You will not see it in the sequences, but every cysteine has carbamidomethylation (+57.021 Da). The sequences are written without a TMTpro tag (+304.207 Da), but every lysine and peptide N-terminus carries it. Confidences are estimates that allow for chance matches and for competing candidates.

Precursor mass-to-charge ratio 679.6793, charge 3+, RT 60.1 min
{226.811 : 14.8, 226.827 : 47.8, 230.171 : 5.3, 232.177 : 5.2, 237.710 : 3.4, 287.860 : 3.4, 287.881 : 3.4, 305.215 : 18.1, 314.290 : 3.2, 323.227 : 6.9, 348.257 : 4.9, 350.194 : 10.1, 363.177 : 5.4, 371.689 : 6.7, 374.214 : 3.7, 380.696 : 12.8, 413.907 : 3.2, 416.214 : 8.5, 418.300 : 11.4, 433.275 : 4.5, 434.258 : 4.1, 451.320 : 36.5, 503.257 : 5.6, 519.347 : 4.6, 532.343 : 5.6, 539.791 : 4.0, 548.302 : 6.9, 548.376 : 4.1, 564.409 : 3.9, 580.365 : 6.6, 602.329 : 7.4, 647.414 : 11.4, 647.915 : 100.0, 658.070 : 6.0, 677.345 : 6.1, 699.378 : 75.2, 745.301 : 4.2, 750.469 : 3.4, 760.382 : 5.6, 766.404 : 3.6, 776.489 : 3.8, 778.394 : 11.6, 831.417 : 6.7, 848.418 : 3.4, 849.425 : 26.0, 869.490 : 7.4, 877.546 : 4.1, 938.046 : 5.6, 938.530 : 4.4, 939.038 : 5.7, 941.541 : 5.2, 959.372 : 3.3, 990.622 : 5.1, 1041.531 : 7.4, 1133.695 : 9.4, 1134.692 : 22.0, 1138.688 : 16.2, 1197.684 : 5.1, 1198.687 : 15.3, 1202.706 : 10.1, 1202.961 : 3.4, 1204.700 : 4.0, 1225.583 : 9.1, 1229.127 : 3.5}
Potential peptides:
1. ENETAFGDGIPVEQAR (high, 99%)
Modifications: only the fixed ones
Elemental formula: C81[13C]7H138N22[15N]2O31
Explained intensity: 31%
Bonds covered: 12 of 15
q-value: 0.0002
Order not fixed by the main ion series: G7-D8, Q14-R16
Ions assigned:
ion	m/z
whole tag	305.215
y6²⁺	350.194
y3	374.214
b1	434.258
y4	503.257
b2	548.302
y5	602.329
b3	677.345
y6	699.378
b4-H2O	760.382
b4	778.394
b5-H2O	831.417
b5	849.425
y8	869.490
y10	1041.531
b9	1225.583

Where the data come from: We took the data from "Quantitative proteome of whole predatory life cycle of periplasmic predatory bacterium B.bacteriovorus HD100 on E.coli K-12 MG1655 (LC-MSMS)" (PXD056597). Organism(s): Bdellovibrio bacteriovorus HD100. Sample conditions: strain: HD100 and K-12 MG1655; material: cell pellet; genotype: wild type; medium: Ca/HEPES buffer. Cleavage enzyme: trypsin. Measured on Orbitrap Fusion Lumos.